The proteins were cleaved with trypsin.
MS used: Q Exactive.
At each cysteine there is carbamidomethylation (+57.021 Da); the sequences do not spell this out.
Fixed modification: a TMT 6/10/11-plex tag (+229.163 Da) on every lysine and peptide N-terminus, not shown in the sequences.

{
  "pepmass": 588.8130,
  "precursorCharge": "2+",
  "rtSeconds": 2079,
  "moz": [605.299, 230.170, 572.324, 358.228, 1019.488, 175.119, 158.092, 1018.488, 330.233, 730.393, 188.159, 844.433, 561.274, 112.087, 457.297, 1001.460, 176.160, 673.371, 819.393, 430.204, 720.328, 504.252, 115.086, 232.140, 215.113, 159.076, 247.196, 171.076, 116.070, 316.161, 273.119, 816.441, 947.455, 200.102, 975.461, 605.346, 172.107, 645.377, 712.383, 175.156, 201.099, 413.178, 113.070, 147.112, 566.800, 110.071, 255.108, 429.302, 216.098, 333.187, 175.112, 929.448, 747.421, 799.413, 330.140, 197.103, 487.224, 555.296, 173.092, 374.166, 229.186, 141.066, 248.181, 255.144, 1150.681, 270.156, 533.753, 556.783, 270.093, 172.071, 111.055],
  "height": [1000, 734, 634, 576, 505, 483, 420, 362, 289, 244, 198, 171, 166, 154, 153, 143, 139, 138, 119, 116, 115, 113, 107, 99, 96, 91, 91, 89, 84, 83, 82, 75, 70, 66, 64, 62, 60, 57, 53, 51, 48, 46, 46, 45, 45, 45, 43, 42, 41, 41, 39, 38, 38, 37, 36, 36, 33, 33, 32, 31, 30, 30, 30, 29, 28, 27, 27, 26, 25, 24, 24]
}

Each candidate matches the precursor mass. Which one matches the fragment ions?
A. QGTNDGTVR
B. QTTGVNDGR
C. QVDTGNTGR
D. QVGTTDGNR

C, i.e. QVDTGNTGR.

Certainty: 99%
Peak assignments: 112.09 [imm R-NH3], 141.07 [internal TG-H2O], 158.09 [y1-NH3], 159.08 [internal TG], 172.07 [internal GN], 175.12 [y1], 215.11 [y2-NH3], 216.10 [internal NT], 230.17 [cleaved tag], 232.14 [y2], 255.11 [internal TGN-H2O], 273.12 [internal TGN], 316.16 [y3-NH3], 330.14 [internal GNTG], 330.23 [a1], 333.19 [y3], 358.23 [b1], 374.17 [internal TGNT], 429.30 [a2], 430.20 [y4-NH3], 457.30 [b2], 487.22 [y5-NH3], 504.25 [y5], 555.30 [b3-NH3], 572.32 [b3], 605.30 [y6], 645.38 [a4], 673.37 [b4], 712.38 [b5-H2O], 720.33 [y7], 730.39 [b5], 816.44 [a6], 819.39 [y8], 844.43 [b6]